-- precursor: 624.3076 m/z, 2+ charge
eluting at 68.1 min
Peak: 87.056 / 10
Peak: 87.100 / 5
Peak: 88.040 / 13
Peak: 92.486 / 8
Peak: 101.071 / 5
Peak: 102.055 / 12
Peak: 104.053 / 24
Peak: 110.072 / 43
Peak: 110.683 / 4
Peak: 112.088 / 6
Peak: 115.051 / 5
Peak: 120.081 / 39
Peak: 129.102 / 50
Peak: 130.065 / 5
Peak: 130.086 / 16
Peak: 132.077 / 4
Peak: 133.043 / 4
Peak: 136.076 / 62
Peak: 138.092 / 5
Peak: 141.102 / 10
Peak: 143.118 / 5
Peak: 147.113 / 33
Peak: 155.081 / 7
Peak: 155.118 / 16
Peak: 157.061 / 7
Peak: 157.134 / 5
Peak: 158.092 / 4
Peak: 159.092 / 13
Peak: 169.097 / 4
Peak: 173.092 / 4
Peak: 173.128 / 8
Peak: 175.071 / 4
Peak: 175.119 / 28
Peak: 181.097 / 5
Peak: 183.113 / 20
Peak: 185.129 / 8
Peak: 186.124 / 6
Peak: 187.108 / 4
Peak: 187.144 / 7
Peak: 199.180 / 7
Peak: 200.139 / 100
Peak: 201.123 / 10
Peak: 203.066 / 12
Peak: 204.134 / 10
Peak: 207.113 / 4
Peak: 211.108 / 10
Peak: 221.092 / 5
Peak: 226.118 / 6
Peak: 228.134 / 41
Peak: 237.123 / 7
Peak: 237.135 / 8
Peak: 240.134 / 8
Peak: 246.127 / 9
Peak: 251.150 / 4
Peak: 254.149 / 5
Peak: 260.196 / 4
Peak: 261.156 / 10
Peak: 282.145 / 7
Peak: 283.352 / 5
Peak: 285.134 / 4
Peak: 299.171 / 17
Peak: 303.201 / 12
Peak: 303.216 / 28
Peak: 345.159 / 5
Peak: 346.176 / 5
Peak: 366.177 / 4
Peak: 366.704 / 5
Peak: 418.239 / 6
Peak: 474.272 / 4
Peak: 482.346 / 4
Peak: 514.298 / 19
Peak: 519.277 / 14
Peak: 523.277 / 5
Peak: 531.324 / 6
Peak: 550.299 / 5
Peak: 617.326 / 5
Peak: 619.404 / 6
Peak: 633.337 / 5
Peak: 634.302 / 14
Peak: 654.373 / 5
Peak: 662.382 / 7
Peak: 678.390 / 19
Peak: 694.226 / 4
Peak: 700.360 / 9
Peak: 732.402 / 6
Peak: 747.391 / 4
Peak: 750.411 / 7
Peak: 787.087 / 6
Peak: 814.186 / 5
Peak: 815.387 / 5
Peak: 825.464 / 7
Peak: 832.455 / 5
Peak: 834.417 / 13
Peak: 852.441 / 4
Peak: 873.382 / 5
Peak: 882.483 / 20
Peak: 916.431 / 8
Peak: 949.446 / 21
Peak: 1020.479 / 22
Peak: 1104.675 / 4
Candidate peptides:
#1 NLADSIN[+0.9840]SEVGK: 99%
PTMs: deamidation on N7 | Calculated mass: 1246.6041 Da | Precursor error: -2.8 ppm | Species: Dicentrarchus labrax | Order taken from the database: N1-L2, S8-E9
Identified fragments:
200.14 → a2
129.10 → y1-H2O
228.13 → b2
147.11 → y1
1020.48 → y10
949.45 → y9
299.17 → b3
130.09 → y1-NH3
634.30 → y6
519.28 → y5
834.42 → y8
88.04 → imm(D)
102.06 → imm(E)
303.20 → y3
87.06 → a1
211.11 → b2-NH3
204.13 → y2
282.15 → b3-NH3
186.12 → y2-H2O
747.39 → y7
187.11 → y2-NH3

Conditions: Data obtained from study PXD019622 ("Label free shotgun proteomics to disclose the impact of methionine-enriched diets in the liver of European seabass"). Sample: Dicentrarchus labrax. Sample details: material: liver; time: 85 days of feeding. Protein cleavage by trypsin. The instrument was Q Exactive.